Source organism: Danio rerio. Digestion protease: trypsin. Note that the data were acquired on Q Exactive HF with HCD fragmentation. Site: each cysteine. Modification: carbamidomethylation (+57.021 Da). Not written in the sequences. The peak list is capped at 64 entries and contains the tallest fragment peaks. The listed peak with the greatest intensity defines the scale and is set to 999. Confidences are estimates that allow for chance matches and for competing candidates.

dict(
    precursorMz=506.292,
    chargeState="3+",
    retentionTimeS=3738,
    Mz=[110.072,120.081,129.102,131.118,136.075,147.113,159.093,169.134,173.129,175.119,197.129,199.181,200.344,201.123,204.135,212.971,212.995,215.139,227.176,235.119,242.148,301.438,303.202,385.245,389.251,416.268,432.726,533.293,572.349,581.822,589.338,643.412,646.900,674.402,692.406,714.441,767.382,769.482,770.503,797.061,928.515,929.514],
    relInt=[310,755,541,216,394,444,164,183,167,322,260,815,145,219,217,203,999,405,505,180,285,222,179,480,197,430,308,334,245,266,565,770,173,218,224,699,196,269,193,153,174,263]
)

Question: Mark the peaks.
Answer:
589.338 → b5
416.268 → y4
533.293 → y11^2
175.119 → y1
110.072 → imm H
242.148 → b2
581.822 → y12^2
572.349 → y6
928.515 → y10

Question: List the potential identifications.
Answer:
1) LQIPHDVAAGVAGLR [0.99]

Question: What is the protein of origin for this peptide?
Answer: RNA helicase (dhx9, A0A8M1P3F9), residues 1096 to 1110.